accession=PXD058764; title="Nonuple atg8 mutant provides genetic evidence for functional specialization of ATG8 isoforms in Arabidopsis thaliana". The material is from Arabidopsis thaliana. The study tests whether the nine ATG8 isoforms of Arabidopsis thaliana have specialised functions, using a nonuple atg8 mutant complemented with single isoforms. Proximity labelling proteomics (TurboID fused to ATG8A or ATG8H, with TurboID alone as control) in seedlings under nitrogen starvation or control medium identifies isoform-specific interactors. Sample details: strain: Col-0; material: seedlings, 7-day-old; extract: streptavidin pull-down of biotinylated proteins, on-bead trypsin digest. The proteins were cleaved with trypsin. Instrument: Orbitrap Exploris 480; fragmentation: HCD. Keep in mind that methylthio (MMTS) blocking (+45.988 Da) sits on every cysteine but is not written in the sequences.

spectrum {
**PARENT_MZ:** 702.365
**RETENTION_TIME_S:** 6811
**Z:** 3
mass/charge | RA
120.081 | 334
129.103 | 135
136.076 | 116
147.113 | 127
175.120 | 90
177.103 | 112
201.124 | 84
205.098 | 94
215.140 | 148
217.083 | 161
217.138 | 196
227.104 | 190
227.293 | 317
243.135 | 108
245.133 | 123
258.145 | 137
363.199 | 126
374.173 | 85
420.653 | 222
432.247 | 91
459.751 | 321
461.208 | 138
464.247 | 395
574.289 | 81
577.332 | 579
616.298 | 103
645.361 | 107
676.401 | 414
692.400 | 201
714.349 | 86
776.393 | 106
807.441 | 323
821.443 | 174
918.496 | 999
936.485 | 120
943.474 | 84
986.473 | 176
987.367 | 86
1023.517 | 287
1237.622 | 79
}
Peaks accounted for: y1 +K (147.113); y4 +EGV (432.247); y6 +FI (692.400); y7 +E (821.443); y8 +P (918.496); y8^2 (459.751); b2 +ML (245.133); b4 +SE (461.208); b5 +I (574.289); y1-H2O (129.103); b7-H2O (714.349); a2 (217.138); int GTV (258.145); int PEF (374.173); int PEFIE (616.298); imm(F) (120.081)
Possible sequences:
#1 MLSEIGTVENIPEFIEGVK: probable
Modified residues: none
Molecular formula: C94H153N21O31S
Theoretical neutral mass: 2104.0762 Da
Intensity explained: 42%
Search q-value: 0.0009
Neutral mass: 2104.073 Da
Residues whose order the peaks leave open: M1-L2, S3-E4, G6-I11, F14-I15, E16-V18